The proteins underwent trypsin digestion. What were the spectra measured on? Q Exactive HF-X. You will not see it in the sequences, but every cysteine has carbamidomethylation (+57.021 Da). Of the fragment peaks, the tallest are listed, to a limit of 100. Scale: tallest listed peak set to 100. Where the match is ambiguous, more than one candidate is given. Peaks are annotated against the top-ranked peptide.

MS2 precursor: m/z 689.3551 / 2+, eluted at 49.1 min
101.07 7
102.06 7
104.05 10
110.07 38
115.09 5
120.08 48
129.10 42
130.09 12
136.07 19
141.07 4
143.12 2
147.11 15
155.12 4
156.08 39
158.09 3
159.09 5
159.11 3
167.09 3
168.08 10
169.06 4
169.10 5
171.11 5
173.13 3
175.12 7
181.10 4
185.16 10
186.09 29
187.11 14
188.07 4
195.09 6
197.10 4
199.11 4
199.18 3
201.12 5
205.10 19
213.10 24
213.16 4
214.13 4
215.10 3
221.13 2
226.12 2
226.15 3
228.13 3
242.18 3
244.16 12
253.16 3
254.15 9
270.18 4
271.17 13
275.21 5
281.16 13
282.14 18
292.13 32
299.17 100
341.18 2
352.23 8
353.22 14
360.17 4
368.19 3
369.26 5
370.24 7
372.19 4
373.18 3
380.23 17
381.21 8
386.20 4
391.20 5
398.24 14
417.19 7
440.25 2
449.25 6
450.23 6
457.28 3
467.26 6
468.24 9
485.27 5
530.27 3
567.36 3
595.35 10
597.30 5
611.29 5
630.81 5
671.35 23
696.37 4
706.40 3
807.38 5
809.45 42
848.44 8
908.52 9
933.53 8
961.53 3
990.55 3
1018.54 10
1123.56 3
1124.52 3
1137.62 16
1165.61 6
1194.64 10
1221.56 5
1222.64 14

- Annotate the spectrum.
  156.08 (y1), 213.10 (y2), 360.17 (y3), 417.19 (y4), 530.27 (y5), 807.38 (y7), 214.13 (b2), 848.44 (b7), 961.53 (b8), 1018.54 (b9), 1165.61 (b10), 1222.64 (b11), 195.09 (y2-H2O), 197.10 (b2-NH3), 933.53 (a8), 990.55 (a9), 1137.62 (a10), 1194.64 (a11), 391.20 (LYN internal), 110.07 (immonium H), 120.08 (immonium F), 136.07 (immonium Y)

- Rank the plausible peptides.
  GRFPLYNLGFGH
How sure: confident

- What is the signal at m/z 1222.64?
  The annotation at m/z 1222.64 is b11, which stands for the first 11 residues (GRFPLYNLGFG), charge 1+.

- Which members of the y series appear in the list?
  y1, y2, y3, y4, y5 and y7.